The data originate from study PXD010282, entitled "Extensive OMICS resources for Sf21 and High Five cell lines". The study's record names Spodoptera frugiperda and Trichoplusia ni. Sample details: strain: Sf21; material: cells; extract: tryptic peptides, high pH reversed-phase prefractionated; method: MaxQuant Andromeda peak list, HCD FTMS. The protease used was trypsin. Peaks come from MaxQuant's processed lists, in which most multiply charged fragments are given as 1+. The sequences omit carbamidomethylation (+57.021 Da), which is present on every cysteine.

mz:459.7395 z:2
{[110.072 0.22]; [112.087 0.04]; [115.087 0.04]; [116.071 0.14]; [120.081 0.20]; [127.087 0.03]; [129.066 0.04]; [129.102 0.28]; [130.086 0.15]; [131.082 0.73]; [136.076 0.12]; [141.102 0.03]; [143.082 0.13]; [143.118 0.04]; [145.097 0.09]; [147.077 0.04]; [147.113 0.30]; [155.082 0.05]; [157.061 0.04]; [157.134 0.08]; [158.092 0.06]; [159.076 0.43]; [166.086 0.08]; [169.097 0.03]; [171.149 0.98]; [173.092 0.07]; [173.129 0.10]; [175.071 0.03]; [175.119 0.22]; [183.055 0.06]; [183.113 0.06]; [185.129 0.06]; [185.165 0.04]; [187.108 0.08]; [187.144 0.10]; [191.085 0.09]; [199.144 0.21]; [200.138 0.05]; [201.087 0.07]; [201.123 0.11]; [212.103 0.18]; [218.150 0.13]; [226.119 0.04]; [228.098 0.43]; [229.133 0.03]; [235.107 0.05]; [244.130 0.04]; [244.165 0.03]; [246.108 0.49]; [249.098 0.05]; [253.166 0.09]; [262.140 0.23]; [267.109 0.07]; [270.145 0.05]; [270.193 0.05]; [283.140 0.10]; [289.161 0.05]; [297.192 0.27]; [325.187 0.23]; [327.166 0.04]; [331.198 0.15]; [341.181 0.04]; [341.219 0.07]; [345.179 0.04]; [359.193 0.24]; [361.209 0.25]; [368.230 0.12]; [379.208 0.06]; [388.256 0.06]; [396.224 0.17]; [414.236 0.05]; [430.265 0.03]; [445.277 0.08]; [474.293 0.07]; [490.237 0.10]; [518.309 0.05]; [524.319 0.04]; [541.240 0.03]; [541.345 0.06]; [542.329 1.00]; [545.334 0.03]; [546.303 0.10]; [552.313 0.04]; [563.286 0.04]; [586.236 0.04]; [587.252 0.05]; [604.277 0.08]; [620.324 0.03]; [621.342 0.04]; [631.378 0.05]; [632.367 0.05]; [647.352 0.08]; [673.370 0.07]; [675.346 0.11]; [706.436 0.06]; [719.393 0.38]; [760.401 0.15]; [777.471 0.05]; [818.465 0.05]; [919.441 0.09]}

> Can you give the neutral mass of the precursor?
917.464 Da. Working: subtract the proton mass 1.00728 from the m/z, then multiply by 2.

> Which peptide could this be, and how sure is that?
SASMPGGIAK (confidence 99%)

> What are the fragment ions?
{"542.329": "y6", "131.082": "a2", "246.108": "b3", "228.098": "b3-H2O", "159.076": "b2", "147.113": "y1", "129.102": "y1-H2O", "325.187": "int PGGI", "212.103": "int PGG", "396.224": "int PGGIA", "760.401": "y8", "130.086": "y1-NH3", "218.150": "y2", "201.123": "y2-NH3", "445.277": "y5", "673.370": "y7", "388.256": "y4", "200.138": "y2-H2O"}

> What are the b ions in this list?
b2 and b3.

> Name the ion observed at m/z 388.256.
mz=388.256; ion=y4; description=the last 4 residues (GIAK), charge 1+

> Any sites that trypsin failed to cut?
The peptide contains none.